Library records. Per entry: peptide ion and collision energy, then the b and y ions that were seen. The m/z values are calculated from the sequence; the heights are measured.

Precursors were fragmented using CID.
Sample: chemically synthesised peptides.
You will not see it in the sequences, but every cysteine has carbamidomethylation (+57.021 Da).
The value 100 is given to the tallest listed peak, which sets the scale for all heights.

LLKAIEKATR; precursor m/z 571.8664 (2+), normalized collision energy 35
175.119 3 y1+
227.175 3 b2+
276.167 3 y2+
347.204 7 y3+
355.270 4 b3+
359.216 2 y6++
394.735 7 y7++
426.307 21 b4+
458.782 100 y8++
475.299 25 y4+
515.324 22 y9++
539.392 20 b5+
604.341 34 y5+
668.434 10 b6+
717.425 53 y6+
788.462 78 y7+
796.529 4 b7+
867.566 2 b8+
916.557 22 y8+
968.614 3 b9+

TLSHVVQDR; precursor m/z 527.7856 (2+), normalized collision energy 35
175.119 17 y1+
215.139 6 b2+
290.146 3 y2+
302.171 2 b3+
377.204 26 y6++
383.216 23 b7++
418.204 13 y3+
420.720 100 y7++
439.230 8 b4+
440.730 3 b8++
477.262 9 y8++
517.273 45 y4+
538.298 13 b5+
616.341 44 y5+
637.367 6 b6+
753.400 14 y6+
765.425 2 b7+
840.432 30 y7+
880.452 34 b8+
953.516 1 y8+

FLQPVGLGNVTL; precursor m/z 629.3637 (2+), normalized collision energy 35
233.150 14 y2+
261.160 6 b2+
389.218 51 b3+
446.261 2 y4+
486.271 2 b4+
503.282 41 y5+
585.340 67 b5+
616.366 18 y6+
642.361 27 b6+
673.388 65 y7+
755.445 59 b7+
812.466 6 b8+
869.509 100 y9+
926.509 4 b9+
997.568 4 y10+
1025.578 27 b10+
1126.625 4 b11+

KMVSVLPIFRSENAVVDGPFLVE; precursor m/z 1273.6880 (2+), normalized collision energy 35
545.312 3 b5+
604.334 3 y5+
629.871 7 b11++
658.396 11 b6+
661.356 17 y6+
776.383 3 y7+
836.466 2 b15++
868.532 3 b8+
875.451 6 y8+
886.000 4 b16++
896.467 1 y16++
943.514 17 b17++
972.025 2 b18++
974.519 2 y9+
1001.536 1 y18++
1015.601 4 b9+
1020.551 3 b19++
1045.556 2 y10+
1094.586 19 y20++
1144.120 3 y21++
1150.627 53 b21++
1159.599 2 y11+
1171.702 8 b10+
1200.161 100 b22++
1209.641 3 y22++
1258.734 2 b11+
1387.777 9 b12+
1501.820 6 b13+
1531.775 5 y14+
1572.857 11 b14+
1671.925 31 b15+
1678.844 4 y15+
1770.994 32 b16+
1886.020 78 b17+
1888.980 30 y17+
1943.042 7 b18+

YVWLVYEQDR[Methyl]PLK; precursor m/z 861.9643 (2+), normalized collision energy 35
357.250 7 y3+
385.730 4 y6++
449.218 29 b3+
450.251 5 y7++
527.366 73 y4+
562.302 29 b4+
581.317 9 y9++
637.859 10 y10++
642.393 16 y5+
661.371 20 b5+
683.843 4 b10++
730.898 67 y11++
732.370 11 b11++
770.452 15 y6+
780.433 4 y12++
788.912 3 b12++
824.434 10 b6+
899.495 24 y7+
953.477 8 b7+
1062.558 100 y8+
1081.535 4 b8+
1161.626 51 y9+
1196.562 21 b9+
1274.710 14 y10+
1366.679 26 b10+
1460.790 10 y11+
1576.816 3 b12+